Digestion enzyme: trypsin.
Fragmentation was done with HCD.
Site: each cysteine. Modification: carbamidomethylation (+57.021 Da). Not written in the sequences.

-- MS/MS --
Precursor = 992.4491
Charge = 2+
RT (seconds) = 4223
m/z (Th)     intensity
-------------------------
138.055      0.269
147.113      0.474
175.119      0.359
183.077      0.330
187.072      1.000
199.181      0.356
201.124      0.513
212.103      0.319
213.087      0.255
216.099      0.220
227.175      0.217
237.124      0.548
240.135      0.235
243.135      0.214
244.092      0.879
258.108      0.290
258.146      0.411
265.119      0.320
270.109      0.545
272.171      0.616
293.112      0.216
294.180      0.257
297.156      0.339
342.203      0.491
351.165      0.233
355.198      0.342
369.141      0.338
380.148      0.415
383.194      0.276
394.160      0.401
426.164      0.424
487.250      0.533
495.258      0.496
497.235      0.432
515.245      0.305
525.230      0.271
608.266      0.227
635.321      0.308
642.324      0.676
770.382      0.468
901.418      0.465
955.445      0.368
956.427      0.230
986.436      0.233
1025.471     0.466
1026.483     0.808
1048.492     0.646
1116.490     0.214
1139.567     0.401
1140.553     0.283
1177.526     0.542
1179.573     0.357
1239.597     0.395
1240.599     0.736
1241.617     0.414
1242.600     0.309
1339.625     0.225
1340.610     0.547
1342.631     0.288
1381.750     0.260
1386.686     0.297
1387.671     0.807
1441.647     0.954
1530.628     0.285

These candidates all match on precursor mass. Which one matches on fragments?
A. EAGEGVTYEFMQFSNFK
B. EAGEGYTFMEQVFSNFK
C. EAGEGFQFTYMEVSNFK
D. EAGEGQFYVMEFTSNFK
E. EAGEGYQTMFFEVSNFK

A, namely EAGEGVTYEFMQFSNFK. Matching the b and y ions to the spectrum gives 11 for A, 5 for B, 4 for C, 4 for D and 4 for E.

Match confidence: secure, 99%
Labelled peaks: y1+ at 147.113 | y2+ at 294.180 | y4+ at 495.258 | y5+ at 642.324 | y6+ at 770.382 | y7+ at 901.418 | y8+ at 1048.492 | y9+ at 1177.526 | y10+ at 1340.610 | y11+ at 1441.647 | b3+ at 258.108 | b2-H2O+ at 183.077 | b4-H2O+ at 369.141 | b5-H2O+ at 426.164 | b6-H2O+ at 525.230 | internal GVT-H2O at 240.135 | internal GEG at 244.092 | internal GVT at 258.146 | internal TYE at 394.160